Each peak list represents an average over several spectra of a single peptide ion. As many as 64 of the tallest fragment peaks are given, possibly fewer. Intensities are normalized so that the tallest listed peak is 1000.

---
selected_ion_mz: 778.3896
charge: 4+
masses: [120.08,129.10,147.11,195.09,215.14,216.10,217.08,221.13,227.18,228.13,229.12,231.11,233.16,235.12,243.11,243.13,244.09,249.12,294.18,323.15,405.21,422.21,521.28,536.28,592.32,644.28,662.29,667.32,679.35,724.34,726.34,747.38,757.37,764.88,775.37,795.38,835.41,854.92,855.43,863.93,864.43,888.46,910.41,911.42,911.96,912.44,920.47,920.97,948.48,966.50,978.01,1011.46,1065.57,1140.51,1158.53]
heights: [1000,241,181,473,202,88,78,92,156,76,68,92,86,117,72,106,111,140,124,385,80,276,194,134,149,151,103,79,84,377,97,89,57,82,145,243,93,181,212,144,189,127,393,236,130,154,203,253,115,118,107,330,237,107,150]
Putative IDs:
1. GHQVVASSSLVPHNDPTLLFTN[+0.9840]AGMNQFK (almost certain)
Molecular formula: C137H212N38O43S
Theoretical neutral mass: 3109.5291 Da
Intensity explained: 88%
Protein: Alanine--tRNA ligase (alaS, P00957)
Position in protein: 20-48
Organism: Escherichia coli
Order taken from the database: G1-H2, S8-L10, P12-D15, P16-T17, N26-Q27
Peak identities: 147.11 -> y1, 294.18 -> y2, 536.28 -> y4, 667.32 -> y5, 724.34 -> y6, 795.38 -> y7, 910.41 -> y8, 1011.46 -> y9, 1158.53 -> y10, 195.09 -> b2, 323.15 -> b3, 422.21 -> b4, 521.28 -> b5, 592.32 -> b6, 679.35 -> b7, 966.50 -> b10, 1065.57 -> b11, 764.88 -> b15++, 863.93 -> b17++, 920.47 -> b18++, 129.10 -> y1-H2O, 405.21 -> y3-NH3, 1140.51 -> y10-H2O, 835.41 -> b9-H2O, 948.48 -> b10-H2O, 854.92 -> b17-H2O++, 911.96 -> b18-NH3++, 215.14 -> int(TL), 217.08 -> int(TN[+0.9840]), 221.13 -> int(FT-CO), 227.18 -> int(LL), 228.13 -> int(QV), 231.11 -> int(FT-H2O), 235.12 -> int(PH), 243.11 -> int(NQ), 244.09 -> int(N[+0.9840]AG), 249.12 -> int(FT), 662.29 -> int(PHNDPT), 120.08 -> imm F, 855.43 -> b17-H2O++ isotope, 864.43 -> b17++ isotope, 911.42 -> y8 isotope, 912.44 -> y8 2nd isotope, 920.97 -> b18++ isotope

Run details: The analysed material came from Escherichia coli. Fragmentation by HCD.